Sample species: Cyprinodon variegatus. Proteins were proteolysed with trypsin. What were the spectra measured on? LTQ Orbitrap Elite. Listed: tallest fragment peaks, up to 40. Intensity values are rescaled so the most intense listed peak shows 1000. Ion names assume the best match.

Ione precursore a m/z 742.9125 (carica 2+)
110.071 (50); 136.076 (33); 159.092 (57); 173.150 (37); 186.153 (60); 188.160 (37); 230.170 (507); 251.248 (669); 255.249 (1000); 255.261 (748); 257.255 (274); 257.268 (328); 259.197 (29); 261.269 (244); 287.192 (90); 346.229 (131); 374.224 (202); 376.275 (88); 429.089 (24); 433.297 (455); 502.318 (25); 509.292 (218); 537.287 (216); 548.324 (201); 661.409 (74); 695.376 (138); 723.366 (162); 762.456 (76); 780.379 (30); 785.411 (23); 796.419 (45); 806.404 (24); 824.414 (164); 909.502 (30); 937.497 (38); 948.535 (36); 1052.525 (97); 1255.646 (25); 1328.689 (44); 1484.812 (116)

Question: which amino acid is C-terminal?
K, lysine.

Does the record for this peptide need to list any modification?
Yes, the peptide has a TMT 6/10/11-plex tag on the N-terminus, deamidation on N7 and a TMT 6/10/11-plex tag on K9.

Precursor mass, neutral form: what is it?
That works out to 1483.810 Da: (m/z − 1.00728) × 2.

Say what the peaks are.
immonium Y: 136.076
immonium W: 159.092
intact tag: 230.170
a(1)+: 259.197
b(1)+: 287.192
a(2)+: 346.229
b(2)+: 374.224
y(1)+: 376.275
y(2)+: 433.297
a(3)+: 509.292
b(3)+: 537.287
y(3)+: 548.324
y(4)+: 661.409
a(4)+: 695.376
b(4)+: 723.366
y(5)+: 762.456
a(5)+: 796.419
b(5)-H2O+: 806.404
b(5)+: 824.414
a(6)+: 909.502
b(6)+: 937.497
y(6)+: 948.535
b(7)+: 1052.525
precursor+: 1484.812

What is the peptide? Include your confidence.
* (tmt)-GSYWTLN(deam)GK(tmt) | almost certain

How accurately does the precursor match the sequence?
Calc. m/z 742.9111, error +1.9 ppm.

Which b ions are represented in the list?
b1, b2, b3, b4, b5, b6 and b7.